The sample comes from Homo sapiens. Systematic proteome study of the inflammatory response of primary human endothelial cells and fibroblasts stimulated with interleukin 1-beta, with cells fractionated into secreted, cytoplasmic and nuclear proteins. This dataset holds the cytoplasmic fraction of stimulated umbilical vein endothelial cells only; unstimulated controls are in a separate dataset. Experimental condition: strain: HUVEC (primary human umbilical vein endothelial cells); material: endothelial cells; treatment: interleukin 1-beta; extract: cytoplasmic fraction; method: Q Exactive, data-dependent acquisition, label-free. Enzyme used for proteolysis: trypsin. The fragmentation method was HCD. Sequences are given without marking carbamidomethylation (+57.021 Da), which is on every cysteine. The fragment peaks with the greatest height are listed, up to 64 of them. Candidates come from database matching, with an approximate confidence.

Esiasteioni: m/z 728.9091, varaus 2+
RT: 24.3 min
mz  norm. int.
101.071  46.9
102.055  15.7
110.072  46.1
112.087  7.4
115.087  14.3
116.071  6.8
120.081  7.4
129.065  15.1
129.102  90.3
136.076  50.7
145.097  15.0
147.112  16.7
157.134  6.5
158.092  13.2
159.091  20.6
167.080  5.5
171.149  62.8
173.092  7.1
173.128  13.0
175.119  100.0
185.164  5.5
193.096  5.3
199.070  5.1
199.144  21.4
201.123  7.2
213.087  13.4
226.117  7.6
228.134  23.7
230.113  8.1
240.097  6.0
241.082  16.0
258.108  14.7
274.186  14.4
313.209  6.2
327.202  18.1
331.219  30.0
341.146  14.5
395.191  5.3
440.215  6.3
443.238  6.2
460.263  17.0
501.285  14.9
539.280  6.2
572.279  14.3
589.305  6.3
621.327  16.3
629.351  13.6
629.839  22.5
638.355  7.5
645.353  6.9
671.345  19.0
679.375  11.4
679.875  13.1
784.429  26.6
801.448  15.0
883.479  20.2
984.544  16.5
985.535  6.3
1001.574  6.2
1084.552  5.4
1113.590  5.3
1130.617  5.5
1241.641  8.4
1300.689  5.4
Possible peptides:
- VVQETVLVEERR [almost certain]
Chemical formula: C62H109N19O21
Calculated mass: 1455.8045 Da
Intensity explained: 57%
Bond coverage: 8 of 11
Organism: Homo sapiens
Precursor neutral mass: 1455.804 Da
Fragment matches:
- 101.071: immonium Q
- 102.055: immonium E
- 112.087: immonium R-NH3
- 158.092: y1-NH3
- 171.149: a2
- 173.128: int TV-CO
- 175.119: y1
- 199.144: b2
- 201.123: int TV
- 228.134: int VQ
- 230.113: int QE-CO
- 240.097: int QE-H2O
- 258.108: int QE
- 313.209: y2-H2O
- 327.202: b3
- 331.219: y2
- 443.238: y3-NH3
- 460.263: y3
- 501.285: y8++
- 539.280: b5-H2O
- 572.279: y4-NH3
- 589.305: y4
- 621.327: y10-NH3++
- 629.839: y10++
- 638.355: b6-H2O
- 671.345: y5-NH3
- 679.375: y11++
- 679.875: y11++ isotope
- 784.429: y6-NH3
- 984.544: y8-NH3
- 1001.574: y8
- 1113.590: y9-NH3
- 1130.617: y9
- 1241.641: y10-NH3